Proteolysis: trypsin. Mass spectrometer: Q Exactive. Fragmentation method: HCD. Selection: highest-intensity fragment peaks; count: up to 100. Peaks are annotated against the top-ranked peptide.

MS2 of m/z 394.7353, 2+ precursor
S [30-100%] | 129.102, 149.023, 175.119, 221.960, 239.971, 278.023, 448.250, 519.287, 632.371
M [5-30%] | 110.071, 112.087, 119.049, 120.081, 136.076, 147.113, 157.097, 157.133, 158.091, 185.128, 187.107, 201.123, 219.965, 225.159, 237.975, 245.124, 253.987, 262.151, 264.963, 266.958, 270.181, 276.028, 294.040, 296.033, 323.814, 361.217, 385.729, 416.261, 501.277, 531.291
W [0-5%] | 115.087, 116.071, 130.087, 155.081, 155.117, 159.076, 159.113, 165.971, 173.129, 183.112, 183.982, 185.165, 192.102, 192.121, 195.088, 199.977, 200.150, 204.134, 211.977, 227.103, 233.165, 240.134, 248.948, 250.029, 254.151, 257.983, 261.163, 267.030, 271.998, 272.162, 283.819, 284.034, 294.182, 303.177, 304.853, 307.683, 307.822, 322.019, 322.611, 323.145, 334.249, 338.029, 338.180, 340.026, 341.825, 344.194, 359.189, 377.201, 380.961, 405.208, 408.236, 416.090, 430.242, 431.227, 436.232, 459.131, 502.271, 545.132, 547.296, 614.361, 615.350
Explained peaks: 112.087 immonium R-NH3; 129.102 a2; 157.097 b2; 157.133 int LA-CO; 158.091 y1-NH3; 159.076 int AS; 159.113 int SV-CO; 175.119 y1; 185.128 int LA; 187.107 int SV; 245.124 y2-NH3; 254.151 int LAS-H2O; 262.151 y2; 270.181 b3; 272.162 int LAS; 307.683 y6-H2O++; 344.194 y3-NH3; 361.217 y3; 385.729 prec-H2O++; 430.242 y4-H2O; 431.227 y4-NH3; 448.250 y4; 501.277 y5-H2O; 519.287 y5; 615.350 y6-NH3; 632.371 y6
Best match: GVLASVSR (confidence 99%)
Modified residues: none | Theoretical neutral mass: 787.4552 Da | Mass error: +1.1 ppm | Share of listed intensity explained: 47% | Precursor neutral mass: 787.456 Da | Peptide ends: one end was not made by the enzyme | Order taken from the database: G1-V2